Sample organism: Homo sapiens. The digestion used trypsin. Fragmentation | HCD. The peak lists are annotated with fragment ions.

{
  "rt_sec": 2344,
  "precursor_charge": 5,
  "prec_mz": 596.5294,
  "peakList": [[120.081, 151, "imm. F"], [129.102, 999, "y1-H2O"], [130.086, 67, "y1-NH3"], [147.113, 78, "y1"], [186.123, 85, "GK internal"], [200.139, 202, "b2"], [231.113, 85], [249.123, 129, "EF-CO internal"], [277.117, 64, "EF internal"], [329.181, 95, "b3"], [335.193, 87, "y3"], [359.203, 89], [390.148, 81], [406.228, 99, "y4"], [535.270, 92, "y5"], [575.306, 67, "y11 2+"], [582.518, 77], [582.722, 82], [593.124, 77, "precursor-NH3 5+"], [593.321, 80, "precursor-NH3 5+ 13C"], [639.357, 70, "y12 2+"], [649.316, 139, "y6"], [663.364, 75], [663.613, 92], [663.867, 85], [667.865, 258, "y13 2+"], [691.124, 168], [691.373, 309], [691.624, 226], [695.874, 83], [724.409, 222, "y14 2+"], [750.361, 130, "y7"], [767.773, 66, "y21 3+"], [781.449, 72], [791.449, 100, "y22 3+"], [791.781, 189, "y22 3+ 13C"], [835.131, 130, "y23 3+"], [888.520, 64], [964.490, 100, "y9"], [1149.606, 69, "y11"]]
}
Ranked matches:
  AKEFMANFHKTLILGKGKTLTNEASTK (99%)
PTMs: none
Calculated monoisotopic mass: 2977.6059 Da
Explained intensity: 71%
Bonds covered: 16 of 26
Protein: Beta-1,4-galactosyltransferase 4 (B4GALT4, O60513)
Position in protein: 44-70
Organism: Homo sapiens
Neutral mass: 2977.611 Da
Stretches of unproven order: A1-K2, N7-I13, G17-K18, T19-L20, S25-T26